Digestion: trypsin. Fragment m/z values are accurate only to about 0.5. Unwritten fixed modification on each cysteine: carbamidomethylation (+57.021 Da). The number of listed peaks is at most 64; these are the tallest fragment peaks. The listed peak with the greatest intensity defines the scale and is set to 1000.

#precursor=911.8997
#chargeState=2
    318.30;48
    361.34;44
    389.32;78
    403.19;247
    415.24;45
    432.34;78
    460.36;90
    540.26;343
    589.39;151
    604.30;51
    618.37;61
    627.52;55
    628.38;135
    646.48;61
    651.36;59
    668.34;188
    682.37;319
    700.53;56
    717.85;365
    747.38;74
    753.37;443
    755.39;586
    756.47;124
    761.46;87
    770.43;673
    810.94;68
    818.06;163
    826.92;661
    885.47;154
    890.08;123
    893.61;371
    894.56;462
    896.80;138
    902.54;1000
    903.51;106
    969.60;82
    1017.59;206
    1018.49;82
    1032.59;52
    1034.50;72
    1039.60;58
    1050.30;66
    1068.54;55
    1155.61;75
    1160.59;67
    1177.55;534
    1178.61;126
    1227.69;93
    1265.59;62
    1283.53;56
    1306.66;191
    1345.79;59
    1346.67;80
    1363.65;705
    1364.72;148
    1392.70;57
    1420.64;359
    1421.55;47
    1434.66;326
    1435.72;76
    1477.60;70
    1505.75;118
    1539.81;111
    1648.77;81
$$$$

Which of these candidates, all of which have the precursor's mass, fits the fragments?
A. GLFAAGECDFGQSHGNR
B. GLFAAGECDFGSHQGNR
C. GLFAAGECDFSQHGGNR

Option C: GLFAAGECDFSQHGGNR.

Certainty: 0.99
Assignments: 403.19 -> y4 | 540.26 -> y5 | 668.34 -> y6 | 755.39 -> y7 | 902.54 -> y8 | 1017.59 -> y9 | 1177.55 -> y10 | 589.39 -> y10^2 | 1306.66 -> y11 | 1363.65 -> y12 | 682.37 -> y12^2 | 1434.66 -> y13 | 717.85 -> y13^2 | 1505.75 -> y14 | 753.37 -> y14^2 | 826.92 -> y15^2 | 318.30 -> b3 | 389.32 -> b4 | 460.36 -> b5 | 646.48 -> b7 | 1068.54 -> b10 | 1155.61 -> b11 | 1283.53 -> b12 | 1420.64 -> b13 | 1477.60 -> b14 | 1648.77 -> b16 | 651.36 -> y6-NH3 | 885.47 -> y8-NH3 | 1160.59 -> y10-NH3 | 1346.67 -> y12-NH3 | 818.06 -> y15-H2O^2 | 628.38 -> b7-H2O | 1265.59 -> b12-H2O | 361.34 -> a4 | 432.34 -> a5 | 618.37 -> a7 | 1392.70 -> a13 | 756.47 -> y7 13C | 903.51 -> y8 13C | 1018.49 -> y9 13C | 1178.61 -> y10 13C | 1364.72 -> y12 13C | 1421.55 -> b13 13C | 1435.72 -> y13 13C